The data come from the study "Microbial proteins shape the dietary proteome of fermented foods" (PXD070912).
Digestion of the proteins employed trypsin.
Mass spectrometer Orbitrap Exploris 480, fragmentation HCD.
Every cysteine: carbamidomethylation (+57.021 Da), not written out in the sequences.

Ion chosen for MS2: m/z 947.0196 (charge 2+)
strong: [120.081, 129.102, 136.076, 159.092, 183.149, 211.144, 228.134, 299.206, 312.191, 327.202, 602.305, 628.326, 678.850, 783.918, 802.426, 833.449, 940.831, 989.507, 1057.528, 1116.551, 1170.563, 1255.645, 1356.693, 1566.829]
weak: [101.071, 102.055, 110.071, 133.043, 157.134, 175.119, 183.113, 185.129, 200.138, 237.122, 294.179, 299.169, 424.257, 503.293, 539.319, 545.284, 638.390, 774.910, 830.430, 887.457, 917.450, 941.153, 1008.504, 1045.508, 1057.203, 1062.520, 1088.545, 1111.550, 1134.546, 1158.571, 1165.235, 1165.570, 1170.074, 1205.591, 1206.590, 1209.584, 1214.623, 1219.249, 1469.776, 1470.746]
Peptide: AGVVPITPLQDTVGPICR
Confidence in the match: 99%
Modified residues: only the fixed ones; Calculated mass: 1892.0190 Da; Bond coverage: 11 of 17; Measured neutral mass: 1892.025 Da; Residues the ladder does not order: A1-V3, P8-L9, T12-V13, P15-C17
Ion assignments:
  101.07 a2
  133.04 imm(C(cam))
  175.12 y1
  183.15 int(PI-CO)
  200.14 a3
  211.14 int(PI)
  228.13 b3
  294.18 int(PIT-H2O)
  299.21 a4
  312.19 int(PIT)
  327.20 b4
  424.26 b5
  545.28 y4
  602.31 y5
  628.33 y11²⁺
  638.39 b7
  678.85 y12²⁺
  774.91 y14-H2O²⁺
  783.92 y14²⁺
  802.43 y7
  833.45 y15²⁺
  917.45 y8
  1045.51 y9
  1255.65 y11
  1356.69 y12
  1469.78 y13
  1566.83 y14